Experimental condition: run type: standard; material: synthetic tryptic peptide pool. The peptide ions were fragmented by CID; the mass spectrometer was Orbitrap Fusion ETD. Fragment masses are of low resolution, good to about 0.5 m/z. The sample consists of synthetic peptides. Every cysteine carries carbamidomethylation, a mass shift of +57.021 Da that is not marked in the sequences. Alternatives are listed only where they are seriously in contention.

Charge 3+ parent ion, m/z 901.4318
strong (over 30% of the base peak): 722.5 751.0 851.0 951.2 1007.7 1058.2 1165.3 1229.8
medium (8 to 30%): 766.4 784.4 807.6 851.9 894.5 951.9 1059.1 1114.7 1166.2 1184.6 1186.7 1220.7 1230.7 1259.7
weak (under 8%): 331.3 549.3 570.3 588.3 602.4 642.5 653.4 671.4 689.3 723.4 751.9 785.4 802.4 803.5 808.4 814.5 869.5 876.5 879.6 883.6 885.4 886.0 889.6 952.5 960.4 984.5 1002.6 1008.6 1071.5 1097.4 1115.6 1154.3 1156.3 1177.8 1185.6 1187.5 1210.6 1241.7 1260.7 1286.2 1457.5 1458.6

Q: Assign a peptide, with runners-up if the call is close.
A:
1. MLETLTLISSLGCWHGGEDEAAPSK - 99%

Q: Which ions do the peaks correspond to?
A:
- 331.3: y3
- 549.3: y11²⁺
- 570.3: b5-H2O
- 588.3: b5
- 602.4: y6
- 642.5: y12²⁺
- 671.4: b6-H2O
- 689.3: b6
- 722.5: y13²⁺
- 751.0: y14²⁺
- 784.4: b7-H2O
- 785.4: b7-H2O M+1
- 802.4: b7
- 807.6: y15²⁺
- 851.0: y16²⁺
- 894.5: y17²⁺
- 951.2: y18²⁺
- 960.4: y10
- 1002.6: b9
- 1007.7: y19²⁺
- 1058.2: y20²⁺
- 1071.5: b10-H2O
- 1097.4: y11
- 1114.7: y21²⁺
- 1165.3: y22²⁺
- 1184.6: b11-H2O
- 1185.6: b11-H2O M+1
- 1186.7: b22²⁺
- 1220.7: y23-H2O²⁺
- 1229.8: y23²⁺
- 1241.7: b12-H2O
- 1259.7: b12
- 1260.7: b12 M+1
- 1286.2: y24²⁺

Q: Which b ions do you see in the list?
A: b5, b6, b7, b9, b12 and b22.

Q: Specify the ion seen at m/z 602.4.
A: The peak at m/z 602.4 belongs to y6, i.e. the last 6 residues (EAAPSK), charge 1+.

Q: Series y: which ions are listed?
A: y3, y6, y10, y11, y12, y13, y14, y15, y16, y17, y18, y19, y20, y21, y22, y23 and y24.